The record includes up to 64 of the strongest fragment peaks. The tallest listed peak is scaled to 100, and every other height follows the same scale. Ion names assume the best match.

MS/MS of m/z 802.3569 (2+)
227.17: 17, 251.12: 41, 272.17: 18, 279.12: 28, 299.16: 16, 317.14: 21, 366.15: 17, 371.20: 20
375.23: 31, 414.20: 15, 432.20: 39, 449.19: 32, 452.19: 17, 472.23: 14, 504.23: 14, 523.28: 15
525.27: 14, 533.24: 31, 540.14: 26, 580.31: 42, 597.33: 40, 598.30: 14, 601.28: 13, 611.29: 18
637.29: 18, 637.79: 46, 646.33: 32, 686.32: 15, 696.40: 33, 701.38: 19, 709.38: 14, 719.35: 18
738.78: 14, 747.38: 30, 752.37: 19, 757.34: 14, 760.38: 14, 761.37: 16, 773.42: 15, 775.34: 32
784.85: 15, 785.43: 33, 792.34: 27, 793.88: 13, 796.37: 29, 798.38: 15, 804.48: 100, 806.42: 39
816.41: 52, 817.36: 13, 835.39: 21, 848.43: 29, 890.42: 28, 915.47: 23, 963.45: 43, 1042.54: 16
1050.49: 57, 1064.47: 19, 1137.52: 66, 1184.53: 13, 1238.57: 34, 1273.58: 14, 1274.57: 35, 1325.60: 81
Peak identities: 251.12 = a2, 272.17 = y2, 279.12 = b2, 366.15 = b3, 432.20 = y3, 449.19 = b4-H2O, 533.24 = y4, 611.29 = y11-NH3^2, 646.33 = y5, 747.38 = y6, 848.43 = y7, 963.45 = y8, 1050.49 = y9, 1137.52 = y10, 1238.57 = y11, 1325.60 = y12
Potential peptides:
1. MFSTSSDTTLTC[+57.0215]PR: 0.99
Modifications: carbamidomethylation on C12
Formula: C65H106N18O25S2
Monoisotopic mass: 1602.7018 Da
Explained intensity: 35%
Bond coverage: 11 of 13
Precursor neutral mass: 1602.699 Da
Order not fixed by the main ion series: M1-F2, P13-R14

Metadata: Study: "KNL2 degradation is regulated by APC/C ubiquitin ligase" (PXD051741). Source organism: Arabidopsis thaliana. Experimental condition: extract: IgG bead affinity purification, in-gel tryptic digest. Digest: trypsin. Data were collected on maXis.